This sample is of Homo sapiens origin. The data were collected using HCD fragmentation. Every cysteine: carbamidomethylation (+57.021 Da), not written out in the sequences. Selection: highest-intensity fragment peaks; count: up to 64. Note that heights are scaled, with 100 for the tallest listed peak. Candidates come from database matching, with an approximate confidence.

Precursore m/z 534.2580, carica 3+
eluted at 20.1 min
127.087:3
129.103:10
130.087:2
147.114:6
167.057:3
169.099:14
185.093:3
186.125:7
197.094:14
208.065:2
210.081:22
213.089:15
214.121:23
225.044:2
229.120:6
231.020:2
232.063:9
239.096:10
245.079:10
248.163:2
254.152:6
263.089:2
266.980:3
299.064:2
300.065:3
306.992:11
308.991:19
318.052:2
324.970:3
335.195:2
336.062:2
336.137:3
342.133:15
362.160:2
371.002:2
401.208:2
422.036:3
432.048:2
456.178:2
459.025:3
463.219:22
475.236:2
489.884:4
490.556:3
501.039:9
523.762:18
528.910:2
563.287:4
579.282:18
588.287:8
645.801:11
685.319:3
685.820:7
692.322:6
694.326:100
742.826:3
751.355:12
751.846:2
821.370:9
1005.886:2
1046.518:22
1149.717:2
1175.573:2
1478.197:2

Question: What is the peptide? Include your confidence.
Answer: VNPDEPKEENNSTK
Confidence: near certain, 99%

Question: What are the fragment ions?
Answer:
y1-18 129.103
y1-17 130.087
y1 147.114
internal PD-28 185.093
a2 186.125
b2-17 197.094
internal PD 213.089
b2 214.121
internal DE 245.079
y2 248.163
y3 335.195
internal PDE 342.133
internal NPDE 456.178
y12^3+ 463.219
y8^2+ 475.236
y9^2+ 523.762
y5 563.287
y10-18^2+ 579.282
y10^2+ 588.287
y11^2+ 645.801
y12-18^2+ 685.319
y12-17^2+ 685.820
y6 692.322
y12^2+ 694.326
y13-17^2+ 742.826
y13^2+ 751.355
y7 821.370
y9 1046.518
y10 1175.573